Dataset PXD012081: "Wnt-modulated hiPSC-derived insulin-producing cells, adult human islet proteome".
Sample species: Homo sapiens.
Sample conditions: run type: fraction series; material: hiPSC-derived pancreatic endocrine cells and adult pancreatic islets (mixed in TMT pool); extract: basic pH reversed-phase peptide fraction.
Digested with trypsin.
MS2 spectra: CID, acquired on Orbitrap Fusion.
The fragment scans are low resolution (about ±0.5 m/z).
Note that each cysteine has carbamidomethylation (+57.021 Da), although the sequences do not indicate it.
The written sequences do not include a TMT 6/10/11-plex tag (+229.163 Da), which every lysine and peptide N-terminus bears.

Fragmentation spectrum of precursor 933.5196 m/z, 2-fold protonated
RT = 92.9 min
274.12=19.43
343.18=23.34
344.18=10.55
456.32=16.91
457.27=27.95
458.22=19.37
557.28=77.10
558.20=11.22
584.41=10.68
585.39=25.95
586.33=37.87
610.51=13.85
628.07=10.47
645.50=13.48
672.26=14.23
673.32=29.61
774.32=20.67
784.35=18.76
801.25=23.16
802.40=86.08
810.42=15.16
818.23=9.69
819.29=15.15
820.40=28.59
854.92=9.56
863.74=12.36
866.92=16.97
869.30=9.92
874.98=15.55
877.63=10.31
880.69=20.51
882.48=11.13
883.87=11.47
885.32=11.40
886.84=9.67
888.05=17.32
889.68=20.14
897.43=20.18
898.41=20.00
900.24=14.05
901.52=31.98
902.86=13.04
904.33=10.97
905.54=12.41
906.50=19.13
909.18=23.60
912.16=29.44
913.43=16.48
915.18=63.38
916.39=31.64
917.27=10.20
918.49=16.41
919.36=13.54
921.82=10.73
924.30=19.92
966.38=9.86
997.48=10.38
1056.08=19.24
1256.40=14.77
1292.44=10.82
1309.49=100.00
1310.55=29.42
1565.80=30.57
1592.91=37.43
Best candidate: APIVTVGVNNDPADVR, strong, 90%
Modifications: only the fixed ones
Elemental formula: C78[13C]4H137N22[15N]O26
Bond coverage: 7 of 15
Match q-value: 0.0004
Protein match: Condensin complex subunit 3 (NCAPG, Q9BPX3)
Species: Homo sapiens
Order taken from the database: P2-V4, T5-V6, G7-V8, P12-D14, V15-R16
Assignments: {"274.12": "y2", "557.28": "y5", "558.20": "y5 iso1", "610.51": "b4", "672.26": "y6", "810.42": "b6", "900.24": "y8", "1565.80": "y15", "1592.91": "b14"}